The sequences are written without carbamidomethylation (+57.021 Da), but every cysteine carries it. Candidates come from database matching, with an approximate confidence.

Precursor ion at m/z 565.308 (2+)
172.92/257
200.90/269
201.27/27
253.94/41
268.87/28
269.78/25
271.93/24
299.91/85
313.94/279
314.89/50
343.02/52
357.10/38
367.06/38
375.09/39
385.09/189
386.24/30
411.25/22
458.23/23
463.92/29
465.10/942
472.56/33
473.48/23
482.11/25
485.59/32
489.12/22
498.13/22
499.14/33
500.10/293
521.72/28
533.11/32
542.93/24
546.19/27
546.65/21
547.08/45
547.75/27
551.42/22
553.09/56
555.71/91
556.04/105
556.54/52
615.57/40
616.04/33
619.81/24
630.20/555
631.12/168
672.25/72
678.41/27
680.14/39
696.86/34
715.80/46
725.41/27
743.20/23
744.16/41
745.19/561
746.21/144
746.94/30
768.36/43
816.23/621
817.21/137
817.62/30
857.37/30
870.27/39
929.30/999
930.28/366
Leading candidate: SILADPSADLK
Chance of being right: 99%
Not ruled out: none
Formula: C49H84N12O18
Cleavages seen: 7 of 10
Order not fixed by the main ion series: S1-I2, S7-A8, L10-K11
Fragment assignments:
172.92 a2
200.90 b2
313.94 b3
367.06 b4-H2O
375.09 y3
385.09 b4
386.24 b4 iso1
465.10 y9++
482.11 b5-H2O
500.10 b5
533.11 y5
556.04 p-H2O++
630.20 y6
631.12 y6 iso1
745.19 y7
746.21 y7 iso1
816.23 y8
817.21 y8 iso1
870.27 b9
929.30 y9
930.28 y9 iso1

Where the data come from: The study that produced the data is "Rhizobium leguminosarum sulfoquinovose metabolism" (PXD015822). Sampled organism(s): Rhizobium cf. leguminosarum. Experimental condition: material: whole cell lysate; treatment: sulfoquinovose. The protease used was trypsin. Which instrument and fragmentation? LTQ Orbitrap Elite and CID. Expect fragment mass errors of up to 0.5 m/z.